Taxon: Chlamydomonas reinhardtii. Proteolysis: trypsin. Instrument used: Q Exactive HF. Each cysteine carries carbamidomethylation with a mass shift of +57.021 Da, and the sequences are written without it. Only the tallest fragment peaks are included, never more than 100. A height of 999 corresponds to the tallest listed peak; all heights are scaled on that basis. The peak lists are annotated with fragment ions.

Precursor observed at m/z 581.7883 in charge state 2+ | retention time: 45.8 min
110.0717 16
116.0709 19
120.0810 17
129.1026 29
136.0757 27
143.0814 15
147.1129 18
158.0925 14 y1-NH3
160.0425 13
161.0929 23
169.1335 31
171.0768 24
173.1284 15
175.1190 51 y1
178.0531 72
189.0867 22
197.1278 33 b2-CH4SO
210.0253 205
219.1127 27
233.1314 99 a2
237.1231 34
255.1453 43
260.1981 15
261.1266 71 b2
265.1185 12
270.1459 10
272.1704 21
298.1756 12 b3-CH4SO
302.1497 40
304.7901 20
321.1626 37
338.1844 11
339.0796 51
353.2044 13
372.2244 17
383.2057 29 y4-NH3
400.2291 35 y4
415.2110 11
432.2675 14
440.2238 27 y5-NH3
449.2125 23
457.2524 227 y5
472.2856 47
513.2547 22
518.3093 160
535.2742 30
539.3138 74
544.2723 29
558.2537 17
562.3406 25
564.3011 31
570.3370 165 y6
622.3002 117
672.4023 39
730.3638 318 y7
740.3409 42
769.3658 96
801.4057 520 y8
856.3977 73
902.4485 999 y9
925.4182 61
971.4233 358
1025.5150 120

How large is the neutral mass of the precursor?
The neutral mass is 1161.562 Da, from (m/z − 1.00728) × 2.

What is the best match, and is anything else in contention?
1) M(ox)LTACLGPAGR (near certain, 99%)

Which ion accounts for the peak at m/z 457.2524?
Assignment for m/z 457.2524: y5, i.e. the last 5 residues (GPAGR), charge 1+.

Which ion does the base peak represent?
The signal at m/z 902.4485 corresponds to y9, namely the last 9 residues (TACLGPAGR), charge 1+.

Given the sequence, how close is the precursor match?
Expected m/z 581.7890; deviation -1.2 ppm.